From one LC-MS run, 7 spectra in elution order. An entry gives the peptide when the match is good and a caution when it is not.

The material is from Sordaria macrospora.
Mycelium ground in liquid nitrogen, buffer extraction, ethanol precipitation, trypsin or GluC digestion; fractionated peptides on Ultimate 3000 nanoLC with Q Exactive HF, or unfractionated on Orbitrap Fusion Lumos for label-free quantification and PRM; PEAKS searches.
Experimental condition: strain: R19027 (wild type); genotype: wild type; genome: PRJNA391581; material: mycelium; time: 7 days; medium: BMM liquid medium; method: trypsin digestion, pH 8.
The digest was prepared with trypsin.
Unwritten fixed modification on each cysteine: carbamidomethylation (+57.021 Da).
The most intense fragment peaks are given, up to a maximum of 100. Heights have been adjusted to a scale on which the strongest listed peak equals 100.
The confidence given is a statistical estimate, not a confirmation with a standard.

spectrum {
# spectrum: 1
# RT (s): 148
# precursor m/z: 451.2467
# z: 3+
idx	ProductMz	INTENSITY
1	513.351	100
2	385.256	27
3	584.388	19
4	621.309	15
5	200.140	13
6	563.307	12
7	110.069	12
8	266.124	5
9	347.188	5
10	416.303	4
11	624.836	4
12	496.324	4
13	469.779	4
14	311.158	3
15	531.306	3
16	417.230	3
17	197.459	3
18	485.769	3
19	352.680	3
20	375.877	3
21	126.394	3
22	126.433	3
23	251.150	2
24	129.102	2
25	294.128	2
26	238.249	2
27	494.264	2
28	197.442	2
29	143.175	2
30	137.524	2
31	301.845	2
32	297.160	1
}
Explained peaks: 416.30 y3 +LRK; 513.35 y4 +P; 584.39 y5 +A; 621.31 b5; 311.16 b5++; 129.10 y1-H2O; 496.32 y4-NH3; 200.14 a2; 251.15 LH internal; 266.12 HQ internal; 110.07 H immonium
Sequences that fit:
1) NLHQQM(+15.99)APLRK: 99%
Calculated monoisotopic mass: 1350.7190 Da; Precursor mass error: -0.6 ppm; Residues the ladder does not order: N1-Q5, L9-K11

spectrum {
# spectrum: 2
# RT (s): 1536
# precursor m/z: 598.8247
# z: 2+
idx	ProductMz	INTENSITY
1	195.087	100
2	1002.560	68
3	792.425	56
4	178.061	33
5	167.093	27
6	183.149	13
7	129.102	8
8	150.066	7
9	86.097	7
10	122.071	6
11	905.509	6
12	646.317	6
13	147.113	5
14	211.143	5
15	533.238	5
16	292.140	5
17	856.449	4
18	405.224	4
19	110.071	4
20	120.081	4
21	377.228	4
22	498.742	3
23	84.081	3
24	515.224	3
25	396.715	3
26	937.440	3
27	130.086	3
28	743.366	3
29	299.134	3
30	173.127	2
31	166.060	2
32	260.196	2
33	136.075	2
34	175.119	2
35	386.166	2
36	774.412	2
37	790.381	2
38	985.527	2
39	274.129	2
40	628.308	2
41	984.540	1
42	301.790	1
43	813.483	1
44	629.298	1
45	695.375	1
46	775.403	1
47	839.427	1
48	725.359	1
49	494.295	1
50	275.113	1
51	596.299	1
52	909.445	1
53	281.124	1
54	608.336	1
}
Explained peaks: 147.11 y1 +K; 260.20 y2 +L; 905.51 y7; 790.38 b7; 937.44 b8 +F; 129.10 y1-H2O; 130.09 y1-NH3; 84.08 K-NH3 immonium; 86.10 L/I immonium; 120.08 F immonium
Sequences that fit:
1) FGSNLRDFLK: 80%
2) FGSLNRDFLK: 10%

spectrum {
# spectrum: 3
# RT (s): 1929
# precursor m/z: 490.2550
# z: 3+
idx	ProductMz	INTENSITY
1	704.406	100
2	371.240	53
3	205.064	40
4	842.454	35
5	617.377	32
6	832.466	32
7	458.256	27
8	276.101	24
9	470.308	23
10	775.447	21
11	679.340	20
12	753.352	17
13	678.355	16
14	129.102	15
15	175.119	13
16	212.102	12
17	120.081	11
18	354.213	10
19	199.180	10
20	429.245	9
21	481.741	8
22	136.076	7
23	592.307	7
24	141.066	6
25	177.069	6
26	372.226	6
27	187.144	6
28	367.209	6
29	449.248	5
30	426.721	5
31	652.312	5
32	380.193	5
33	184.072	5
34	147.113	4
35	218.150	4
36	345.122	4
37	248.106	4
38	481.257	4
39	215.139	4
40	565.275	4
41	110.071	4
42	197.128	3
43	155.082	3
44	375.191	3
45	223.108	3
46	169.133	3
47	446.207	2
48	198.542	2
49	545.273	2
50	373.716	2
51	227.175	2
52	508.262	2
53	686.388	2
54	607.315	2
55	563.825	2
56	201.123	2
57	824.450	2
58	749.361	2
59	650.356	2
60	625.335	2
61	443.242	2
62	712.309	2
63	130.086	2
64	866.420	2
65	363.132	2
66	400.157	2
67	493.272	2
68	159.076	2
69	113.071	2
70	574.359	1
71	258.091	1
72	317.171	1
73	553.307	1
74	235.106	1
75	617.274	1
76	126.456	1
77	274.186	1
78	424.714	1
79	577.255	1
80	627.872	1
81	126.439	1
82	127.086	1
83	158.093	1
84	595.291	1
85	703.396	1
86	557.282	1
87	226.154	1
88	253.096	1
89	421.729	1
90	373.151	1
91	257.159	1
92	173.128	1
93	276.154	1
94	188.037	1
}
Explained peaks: 175.12 y1 +R; 274.19 y2 +V; 371.24 y3 +P; 317.17 y5++ +FD; 215.14 b2 +TL; 158.09 y1-NH3; 257.16 y2-NH3; 354.21 y3-NH3; 197.13 b2-H2O; 187.14 a2; 120.08 F immonium
Sequences that fit:
1) TLM(+15.99)FDIVFDPVR: 90%
Calculated monoisotopic mass: 1467.7432 Da; Precursor mass error: -0.0 ppm; Residues the ladder does not order: T1-L2, M3-V7, F8-D9
Probable co-eluting peptide: LEHINALSYGPQK, charge 3, m/z 490.60; its peaks: 147.11 y1; 372.23 y3; 380.19 b3; 429.25 y4; 493.27 b4; 592.31 y5; 607.32 b5; 678.36 b6; 679.34 y6

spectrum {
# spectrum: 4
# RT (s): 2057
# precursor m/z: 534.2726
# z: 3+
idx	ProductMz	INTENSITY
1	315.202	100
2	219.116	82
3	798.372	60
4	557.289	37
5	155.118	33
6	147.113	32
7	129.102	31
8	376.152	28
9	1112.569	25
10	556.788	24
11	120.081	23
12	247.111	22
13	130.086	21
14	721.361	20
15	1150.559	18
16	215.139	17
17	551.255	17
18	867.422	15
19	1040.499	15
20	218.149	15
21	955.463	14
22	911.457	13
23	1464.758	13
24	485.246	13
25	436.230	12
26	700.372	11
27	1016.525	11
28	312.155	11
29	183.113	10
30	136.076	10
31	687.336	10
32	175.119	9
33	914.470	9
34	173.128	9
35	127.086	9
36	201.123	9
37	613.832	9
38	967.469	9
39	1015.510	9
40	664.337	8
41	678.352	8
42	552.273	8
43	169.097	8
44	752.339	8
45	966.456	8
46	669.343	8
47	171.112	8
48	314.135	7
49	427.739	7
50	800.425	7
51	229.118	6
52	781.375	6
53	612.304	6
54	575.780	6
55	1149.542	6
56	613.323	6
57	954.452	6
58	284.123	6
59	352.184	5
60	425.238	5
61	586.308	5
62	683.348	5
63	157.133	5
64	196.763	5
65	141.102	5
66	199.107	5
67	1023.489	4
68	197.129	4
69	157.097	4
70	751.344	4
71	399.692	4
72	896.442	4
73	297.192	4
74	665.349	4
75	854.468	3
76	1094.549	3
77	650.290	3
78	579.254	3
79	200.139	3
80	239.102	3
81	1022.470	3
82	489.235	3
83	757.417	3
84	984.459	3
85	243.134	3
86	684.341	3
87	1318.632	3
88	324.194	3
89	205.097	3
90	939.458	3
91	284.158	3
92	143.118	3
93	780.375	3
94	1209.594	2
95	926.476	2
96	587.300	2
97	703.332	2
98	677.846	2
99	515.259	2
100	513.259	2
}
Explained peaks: 147.11 y1 +K; 218.15 y2 +A; 315.20 y3 +P; 700.37 y6 +NRD; 914.47 y8 +DV; 1015.51 y9 +T; 1112.57 y10 +P; 556.79 y10++; 613.32 y11++ +L; 677.85 y12++ +E; 247.11 b2 +M(+15.99)V; 376.15 b3 +E; 489.24 b4 +L; 687.34 b6 +PT; 129.10 y1-H2O; 130.09 y1-NH3; 200.14 y2-H2O; 201.12 y2-NH3; 297.19 y3-H2O; 683.35 y6-NH3; 896.44 y8-H2O; 1094.55 y10-H2O; 669.34 y12-NH3++; 183.11 b2-CH4SO; 312.16 b3-CH4SO; 425.24 b4-CH4SO; 219.12 a2; 284.12 DPA internal; 314.14 PTD internal; 485.25 DVNR internal
Sequences that fit:
1) M(+15.99)VELPTDVNRDPAK: 99%
Calculated monoisotopic mass: 1599.7927 Da; Precursor mass error: +2.1 ppm; Residues the ladder does not order: M1-V2, D7-V8, N9-D11

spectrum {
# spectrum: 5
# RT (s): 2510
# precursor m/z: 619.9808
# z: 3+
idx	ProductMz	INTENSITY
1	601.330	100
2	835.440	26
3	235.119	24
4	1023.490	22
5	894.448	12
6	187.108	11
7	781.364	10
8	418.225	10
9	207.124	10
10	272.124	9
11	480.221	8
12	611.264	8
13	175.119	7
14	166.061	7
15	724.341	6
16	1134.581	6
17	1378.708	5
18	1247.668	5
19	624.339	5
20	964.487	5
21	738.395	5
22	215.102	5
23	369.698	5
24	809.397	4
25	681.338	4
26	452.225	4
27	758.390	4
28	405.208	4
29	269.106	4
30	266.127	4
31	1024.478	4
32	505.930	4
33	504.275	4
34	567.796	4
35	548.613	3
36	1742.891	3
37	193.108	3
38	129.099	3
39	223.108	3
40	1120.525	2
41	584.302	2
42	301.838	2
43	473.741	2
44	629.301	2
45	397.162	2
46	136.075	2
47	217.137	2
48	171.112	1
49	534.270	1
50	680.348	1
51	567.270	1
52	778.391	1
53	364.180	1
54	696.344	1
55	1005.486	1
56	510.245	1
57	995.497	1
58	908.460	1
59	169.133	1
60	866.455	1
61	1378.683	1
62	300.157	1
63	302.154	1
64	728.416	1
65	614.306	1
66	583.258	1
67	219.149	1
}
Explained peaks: 175.12 y1 +R; 405.21 y3 +TE; 504.28 y4 +V; 601.33 y5 +P; 738.40 y6 +H; 369.70 y6++; 835.44 y7 +P; 418.23 y7++; 964.49 y8 +E; 1134.58 y10 +GL; 567.80 y10++; 1247.67 y11 +L; 624.34 y11++; 1378.71 y12 +M; 758.39 y13++ +H; 548.61 y15+++ +GA; 1742.89 y16 +V; 215.10 b2 +DV; 272.12 b3 +G; 480.22 b5 +AH; 611.26 b6 +M; 724.34 b7 +L; 781.36 b8 +G; 894.45 b9 +L; 1023.49 b10 +E; 1120.53 b11 +P; 629.30 b12++ +H; 584.30 y5-NH3; 473.74 y8-H2O++; 681.34 y12-NH3++; 1005.49 b10-H2O; 187.11 a2; 452.23 a5; 696.34 a7; 866.46 a9; 995.50 a10; 614.31 p-NH3+++; 171.11 LG internal; 207.12 PH-CO internal; 235.12 PH internal; 266.13 GAH internal; 269.11 HM internal; 300.16 GLE internal; 302.15 MLG internal; 397.16 GAHM internal
Sequences that fit:
1) DVGAHMLGLEPHPVTER: 99%
Calculated monoisotopic mass: 1856.9203 Da; Precursor mass error: +0.1 ppm; Residues the ladder does not order: T15-E16

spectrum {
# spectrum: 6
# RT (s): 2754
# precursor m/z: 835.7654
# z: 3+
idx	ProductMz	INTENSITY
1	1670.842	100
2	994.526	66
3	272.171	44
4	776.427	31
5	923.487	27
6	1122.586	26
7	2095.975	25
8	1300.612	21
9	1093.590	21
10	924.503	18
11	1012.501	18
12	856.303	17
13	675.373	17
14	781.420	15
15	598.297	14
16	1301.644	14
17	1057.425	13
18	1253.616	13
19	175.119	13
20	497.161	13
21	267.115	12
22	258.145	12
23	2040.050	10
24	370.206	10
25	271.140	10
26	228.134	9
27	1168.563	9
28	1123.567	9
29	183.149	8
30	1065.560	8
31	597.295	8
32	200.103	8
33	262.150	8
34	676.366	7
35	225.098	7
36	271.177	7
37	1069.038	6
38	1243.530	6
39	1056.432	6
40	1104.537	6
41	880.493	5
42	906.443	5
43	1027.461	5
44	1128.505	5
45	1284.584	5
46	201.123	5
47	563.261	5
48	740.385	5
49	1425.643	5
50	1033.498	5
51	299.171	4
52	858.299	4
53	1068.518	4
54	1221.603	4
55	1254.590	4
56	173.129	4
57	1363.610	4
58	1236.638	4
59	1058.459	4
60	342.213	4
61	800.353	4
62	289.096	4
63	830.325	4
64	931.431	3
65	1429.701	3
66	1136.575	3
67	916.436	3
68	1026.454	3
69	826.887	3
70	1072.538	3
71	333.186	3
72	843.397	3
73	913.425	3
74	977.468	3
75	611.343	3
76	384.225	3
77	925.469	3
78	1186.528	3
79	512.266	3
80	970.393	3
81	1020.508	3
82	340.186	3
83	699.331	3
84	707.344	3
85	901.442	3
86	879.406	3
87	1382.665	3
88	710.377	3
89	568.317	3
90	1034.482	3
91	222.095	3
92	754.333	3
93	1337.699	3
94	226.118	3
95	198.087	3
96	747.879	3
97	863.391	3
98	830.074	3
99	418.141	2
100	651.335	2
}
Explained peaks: 175.12 y1 +R; 675.37 y7; 776.43 y8 +T; 923.49 y9 +F; 994.53 y10 +A; 1093.59 y11 +V; 611.34 y12++ +K; 1068.52 y20++; 228.13 b3 +VAG; 299.17 b4 +A; 370.21 b5 +A; 1284.58 b13; 916.44 y17-NH3++; 747.88 b15-NH3++; 271.18 a4; 342.21 a5; 830.07 p-NH3+++; 200.10 AGA internal; 271.14 AGAA internal
Sequences that fit:
1) VAGAAISSHM(+15.99)DIDKVAFTGSTVVGR: 90%
Calculated monoisotopic mass: 2504.2693 Da; Precursor mass error: +2.0 ppm; Residues the ladder does not order: V1-G3, I6-D13, G19-G24
Probable co-eluting peptide: GCAEMGANVAITYASR, charge 2, m/z 835.88; its peaks: 262.15 y2; 289.10 b3; 333.19 y3; 597.30 y5; 710.38 y6; 781.42 y7; 1065.56 y10; 1122.59 y11; 1253.62 y12; 1382.67 y13

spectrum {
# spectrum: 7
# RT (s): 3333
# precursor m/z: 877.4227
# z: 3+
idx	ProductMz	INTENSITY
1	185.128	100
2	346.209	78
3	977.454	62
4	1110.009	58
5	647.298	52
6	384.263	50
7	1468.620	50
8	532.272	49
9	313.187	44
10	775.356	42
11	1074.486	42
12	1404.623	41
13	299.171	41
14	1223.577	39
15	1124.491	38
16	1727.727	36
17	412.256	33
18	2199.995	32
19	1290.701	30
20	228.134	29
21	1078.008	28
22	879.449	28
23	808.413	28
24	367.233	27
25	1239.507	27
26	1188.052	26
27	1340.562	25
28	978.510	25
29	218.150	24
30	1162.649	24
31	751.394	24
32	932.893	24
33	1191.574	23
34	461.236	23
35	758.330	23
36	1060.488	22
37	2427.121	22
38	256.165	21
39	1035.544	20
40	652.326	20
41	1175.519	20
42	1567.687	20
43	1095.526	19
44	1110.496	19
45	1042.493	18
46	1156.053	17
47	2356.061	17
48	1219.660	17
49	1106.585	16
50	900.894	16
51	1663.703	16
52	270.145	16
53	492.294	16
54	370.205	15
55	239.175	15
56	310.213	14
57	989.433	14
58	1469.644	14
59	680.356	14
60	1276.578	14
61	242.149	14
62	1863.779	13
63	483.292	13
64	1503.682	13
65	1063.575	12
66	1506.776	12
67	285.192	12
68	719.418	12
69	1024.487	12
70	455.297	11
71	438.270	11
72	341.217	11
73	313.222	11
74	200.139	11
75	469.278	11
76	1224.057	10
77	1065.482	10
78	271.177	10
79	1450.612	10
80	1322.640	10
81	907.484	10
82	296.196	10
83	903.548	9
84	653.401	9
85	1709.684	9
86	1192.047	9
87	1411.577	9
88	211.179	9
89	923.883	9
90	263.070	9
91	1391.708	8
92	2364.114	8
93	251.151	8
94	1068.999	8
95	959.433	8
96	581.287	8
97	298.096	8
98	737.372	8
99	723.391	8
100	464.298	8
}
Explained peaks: 218.15 y2 +AK; 346.21 y4 +GA; 461.24 y5 +D; 532.27 y6 +A; 647.30 y7 +D; 775.36 y8 +Q; 977.45 y10 +TT; 1124.49 y11 +M(+15.99); 1239.51 y12 +D; 1340.56 y13 +T; 1468.62 y15 +GA; 1567.69 y16 +V; 1727.73 y17 +C; 932.89 y18++ +H; 989.43 y19++ +I; 1074.49 y21++ +GI; 1110.01 y22++ +A; 1188.05 y24++ +GV; 1223.58 y25++ +A; 185.13 b2 +AL; 256.17 b3 +A; 313.19 b4 +G; 412.26 b5 +V; 483.29 b6 +A; 653.40 b8 +GI; 903.55 b10 +IH; 1063.58 b11 +C; 1162.65 b12 +V; 1219.66 b13 +G; 1290.70 b14 +A; 1506.78 b16 +TD; 200.14 y2-H2O; 271.18 y3-H2O; 758.33 y8-NH3; 959.43 y10-H2O; 1060.49 y11-CH4SO; 1175.52 y12-CH4SO; 1404.62 y15-CH4SO; 1450.61 y15-H2O; 900.89 y18-CH4SO++; 923.88 y18-H2O++; 1042.49 y21-CH4SO++; 1065.48 y21-H2O++; 1078.01 y22-CH4SO++; 1156.05 y24-CH4SO++; 1191.57 y25-CH4SO++; 285.19 a4; 384.26 a5; 455.30 a6; 228.13 AGV internal; 242.15 LAG internal; 251.15 IH internal; 263.07 DM(+15.99) internal; 298.10 HC internal; 299.17 AGVA internal; 341.22 LAGV internal
Sequences that fit:
1) ALAGVAGIIHCVGATDM(+15.99)TTQDADGAAK: 99%
Calculated monoisotopic mass: 2629.2476 Da; Precursor mass error: -0.5 ppm; Residues the ladder does not order: A1-L2, G7-I8, G24-A25, A26-K27